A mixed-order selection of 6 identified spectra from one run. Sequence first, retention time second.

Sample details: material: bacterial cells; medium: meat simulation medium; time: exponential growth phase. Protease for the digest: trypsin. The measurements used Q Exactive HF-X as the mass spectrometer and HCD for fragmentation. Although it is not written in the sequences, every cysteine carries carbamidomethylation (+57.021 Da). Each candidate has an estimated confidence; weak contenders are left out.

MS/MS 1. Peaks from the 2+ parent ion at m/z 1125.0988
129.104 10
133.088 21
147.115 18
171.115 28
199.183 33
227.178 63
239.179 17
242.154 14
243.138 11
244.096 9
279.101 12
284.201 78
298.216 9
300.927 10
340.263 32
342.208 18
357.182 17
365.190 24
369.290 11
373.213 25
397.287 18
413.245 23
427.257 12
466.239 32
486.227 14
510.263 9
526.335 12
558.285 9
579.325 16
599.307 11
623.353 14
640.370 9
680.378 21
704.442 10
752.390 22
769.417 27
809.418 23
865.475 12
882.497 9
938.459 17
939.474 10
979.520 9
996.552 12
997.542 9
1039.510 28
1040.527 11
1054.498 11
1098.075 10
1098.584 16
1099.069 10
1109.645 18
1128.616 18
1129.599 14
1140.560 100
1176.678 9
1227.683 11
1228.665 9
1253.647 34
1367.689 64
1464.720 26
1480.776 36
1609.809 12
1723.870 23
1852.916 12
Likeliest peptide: VAILENELNITTEETLTSMK - high
Peak annotations: y1-18 at 129.104 | y1 at 147.115 | b2 at 171.115 | internal-IL-28 at 199.183 | internal-IL at 227.178 | internal-LE at 243.138 | internal-EN at 244.096 | b3 at 284.201 | internal-AIL at 298.216 | internal-LEN at 357.182 | y3 at 365.190 | a4 at 369.290 | b4 at 397.287 | y4 at 466.239 | internal-LENE at 486.227 | b5 at 526.335 | y5 at 579.325 | b6-17 at 623.353 | b6 at 640.370 | y6 at 680.378 | b7-17 at 752.390 | b7 at 769.417 | y7 at 809.418 | b8-17 at 865.475 | b8 at 882.497 | y8 at 938.459 | b9-17 at 979.520 | b9 at 996.552 | y9 at 1039.510 | b10 at 1109.645 | y10 at 1140.560 | y11 at 1253.647 | y12 at 1367.689 | y13 at 1480.776 | y14 at 1609.809 | y15 at 1723.870 | y16 at 1852.916
Retention time: 60.7 min

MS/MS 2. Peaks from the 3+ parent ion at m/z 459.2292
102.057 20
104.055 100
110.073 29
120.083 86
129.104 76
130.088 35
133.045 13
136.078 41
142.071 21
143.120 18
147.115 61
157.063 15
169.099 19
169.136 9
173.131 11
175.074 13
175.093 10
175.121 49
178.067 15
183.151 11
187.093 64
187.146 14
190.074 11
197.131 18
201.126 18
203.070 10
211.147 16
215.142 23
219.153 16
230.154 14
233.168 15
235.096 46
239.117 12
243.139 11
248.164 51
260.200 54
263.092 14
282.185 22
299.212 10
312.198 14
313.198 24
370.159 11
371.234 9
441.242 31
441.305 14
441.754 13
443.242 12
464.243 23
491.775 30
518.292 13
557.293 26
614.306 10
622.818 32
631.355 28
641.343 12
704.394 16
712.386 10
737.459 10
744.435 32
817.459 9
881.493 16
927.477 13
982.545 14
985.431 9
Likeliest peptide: MMMTHLNQELK - high
Peak annotations: immonium E at 102.057 | immonium M at 104.055 | immonium H at 110.073 | y1-18 at 129.104 | y1-17 at 130.088 | y1 at 147.115 | a2 at 235.096 | y2 at 260.200 | b2 at 263.092 | internal-MTH at 370.159 | y3-18 at 371.234 | y8^2+ at 491.775 | y9^2+ at 557.293 | y10-17^2+ at 614.306 | y10^2+ at 622.818 | y5 at 631.355 | y6 at 744.435 | y7 at 881.493 | y8 at 982.545
Retention time: 39.9 min

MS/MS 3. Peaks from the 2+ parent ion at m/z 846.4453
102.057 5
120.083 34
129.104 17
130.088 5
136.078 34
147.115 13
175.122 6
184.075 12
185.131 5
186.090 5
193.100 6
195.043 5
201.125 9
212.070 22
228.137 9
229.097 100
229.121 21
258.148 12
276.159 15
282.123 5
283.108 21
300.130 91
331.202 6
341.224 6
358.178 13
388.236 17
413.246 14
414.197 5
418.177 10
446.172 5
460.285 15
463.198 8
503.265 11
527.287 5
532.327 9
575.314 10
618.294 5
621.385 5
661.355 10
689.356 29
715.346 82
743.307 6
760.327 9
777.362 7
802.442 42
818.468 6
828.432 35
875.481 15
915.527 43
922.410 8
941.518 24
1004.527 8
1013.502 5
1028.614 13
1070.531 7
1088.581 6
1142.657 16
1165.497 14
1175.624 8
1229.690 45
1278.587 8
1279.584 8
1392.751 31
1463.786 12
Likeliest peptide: NNAYSNLLLNDAIEK - high
Peak annotations: immonium E at 102.057 | y1-18 at 129.104 | y1-17 at 130.088 | immonium Y at 136.078 | y1 at 147.115 | internal-AI at 185.131 | internal-NA at 186.090 | b2-17 at 212.070 | internal-NL at 228.137 | b2 at 229.097 | y2-18 at 258.148 | y2 at 276.159 | b3-18 at 282.123 | b3-17 at 283.108 | b3 at 300.130 | internal-NLL at 341.224 | b4-17 at 446.172 | y4 at 460.285 | b4 at 463.198 | y5 at 575.314 | y6 at 689.356 | b7-17 at 760.327 | b7 at 777.362 | y7 at 802.442 | y8 at 915.527 | y9 at 1028.614 | y10 at 1142.657 | y11 at 1229.690 | y12 at 1392.751 | y13 at 1463.786
Probable second peptide in the scan: GALKEEANAEGYESFIIPDDVGGR/3 at m/z 846.42, with y1 at 175.122 | y4 at 388.236 | y5 at 503.265 | y6 at 618.294 | y7 at 715.346 | y8 at 828.432 | y9 at 941.518 | b10 at 1013.502 | b11 at 1070.531 | y10 at 1088.581 | y11 at 1175.624
Retention time: 52.8 min

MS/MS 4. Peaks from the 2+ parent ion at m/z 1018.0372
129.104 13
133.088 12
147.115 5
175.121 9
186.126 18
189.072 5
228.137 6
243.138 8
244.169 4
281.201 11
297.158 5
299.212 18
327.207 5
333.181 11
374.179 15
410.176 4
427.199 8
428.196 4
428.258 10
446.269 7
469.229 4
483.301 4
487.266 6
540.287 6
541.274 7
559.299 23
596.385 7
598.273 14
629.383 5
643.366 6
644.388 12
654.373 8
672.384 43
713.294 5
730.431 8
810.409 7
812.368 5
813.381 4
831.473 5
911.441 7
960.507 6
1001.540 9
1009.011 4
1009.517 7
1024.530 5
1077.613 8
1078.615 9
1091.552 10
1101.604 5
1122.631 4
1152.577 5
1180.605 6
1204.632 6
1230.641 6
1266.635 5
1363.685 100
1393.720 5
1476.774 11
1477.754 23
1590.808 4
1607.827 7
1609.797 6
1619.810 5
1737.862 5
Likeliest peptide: GKIEMLPNGAIVVDEYMR - high
Peak annotations: y1 at 175.121 | b2 at 186.126 | internal-IE at 243.138 | b3-18 at 281.201 | b3 at 299.212 | internal-IEM at 374.179 | b4 at 428.258 | y3 at 469.229 | internal-IEML at 487.266 | b5 at 559.299 | y4 at 598.273 | a6 at 644.388 | b6-18 at 654.373 | b6 at 672.384 | y6 at 812.368 | y7 at 911.441 | precursor-17^2+ at 1009.517 | y8 at 1024.530 | y10 at 1152.577 | y11 at 1266.635 | y12 at 1363.685 | y13 at 1476.774 | y14 at 1607.827
Probable second peptide in the scan: TANGTIGSEIMEANTVIGEK/2 at m/z 1018.02, with y1 at 147.115 | y3 at 333.181 | y4 at 446.269 | y8 at 831.473 | y9 at 960.507 | y10 at 1091.552 | y11 at 1204.632
Retention time: 54.2 min

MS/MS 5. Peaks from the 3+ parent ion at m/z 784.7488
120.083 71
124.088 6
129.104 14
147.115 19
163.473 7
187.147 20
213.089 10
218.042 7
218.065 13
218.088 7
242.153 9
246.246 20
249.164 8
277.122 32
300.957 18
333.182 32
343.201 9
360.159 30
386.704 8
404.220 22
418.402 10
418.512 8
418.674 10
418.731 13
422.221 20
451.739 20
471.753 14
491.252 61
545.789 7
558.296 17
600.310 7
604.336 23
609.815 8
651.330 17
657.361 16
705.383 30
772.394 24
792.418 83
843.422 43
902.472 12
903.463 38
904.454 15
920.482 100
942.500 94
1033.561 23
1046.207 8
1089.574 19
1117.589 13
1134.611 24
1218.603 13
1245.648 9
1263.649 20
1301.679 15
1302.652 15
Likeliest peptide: KDATAAVDAVFETIQSTLSAGEK - high
Peak annotations: immonium F at 120.083 | y1-18 at 129.104 | y1 at 147.115 | internal-IQ at 242.153 | internal-FE at 277.122 | y3 at 333.182 | internal-TIQ at 343.201 | b8^2+ at 386.704 | y4 at 404.220 | b9^2+ at 422.221 | y9-18^2+ at 451.739 | b10^2+ at 471.753 | y5 at 491.252 | b6 at 558.296 | y6 at 604.336 | b12^2+ at 609.815 | b13-18^2+ at 651.330 | b7 at 657.361 | y7 at 705.383 | b8 at 772.394 | y8 at 792.418 | b9 at 843.422 | y9-18 at 902.472 | y9-17 at 903.463 | y9 at 920.482 | b10 at 942.500 | y10 at 1033.561 | b11 at 1089.574 | y11-17 at 1117.589 | y11 at 1134.611 | b12 at 1218.603 | y12-18 at 1245.648 | y12 at 1263.649 | b13-17 at 1302.652
Retention time: 68.8 min

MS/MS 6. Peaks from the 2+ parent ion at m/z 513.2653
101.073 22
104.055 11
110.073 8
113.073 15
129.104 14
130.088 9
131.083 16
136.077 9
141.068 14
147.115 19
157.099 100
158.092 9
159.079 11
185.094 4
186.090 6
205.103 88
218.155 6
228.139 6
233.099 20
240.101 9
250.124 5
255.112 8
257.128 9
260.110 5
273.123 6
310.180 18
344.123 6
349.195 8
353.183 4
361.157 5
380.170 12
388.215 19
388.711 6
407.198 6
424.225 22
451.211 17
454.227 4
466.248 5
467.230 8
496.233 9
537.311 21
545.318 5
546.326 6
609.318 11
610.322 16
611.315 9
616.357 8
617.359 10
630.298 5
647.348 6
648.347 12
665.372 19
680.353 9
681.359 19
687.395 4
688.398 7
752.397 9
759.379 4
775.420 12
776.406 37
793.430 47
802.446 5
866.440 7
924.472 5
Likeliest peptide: TMQQLNYK - high
Peak annotations: immonium Q at 101.073 | immonium M at 104.055 | y1-18 at 129.104 | y1-17 at 130.088 | immonium Y at 136.077 | y1 at 147.115 | a2 at 205.103 | internal-LN at 228.139 | b2 at 233.099 | internal-QQ at 257.128 | internal-MQ at 260.110 | y2 at 310.180 | b3 at 361.157 | y3-17 at 407.198 | y3 at 424.225 | y7-17^2+ at 454.227 | y4 at 537.311 | y5-17 at 648.347 | y5 at 665.372 | y6-17 at 776.406 | y6 at 793.430 | y7 at 924.472
Probable second peptide in the scan: GTNAALM[Oxidation]MAK/2 at m/z 512.26, with b2 at 159.079 | y2 at 218.155 | b3 at 273.123 | y3 at 349.195 | y4 at 496.233 | y5 at 609.318 | y6 at 680.353
Retention time: 32.8 min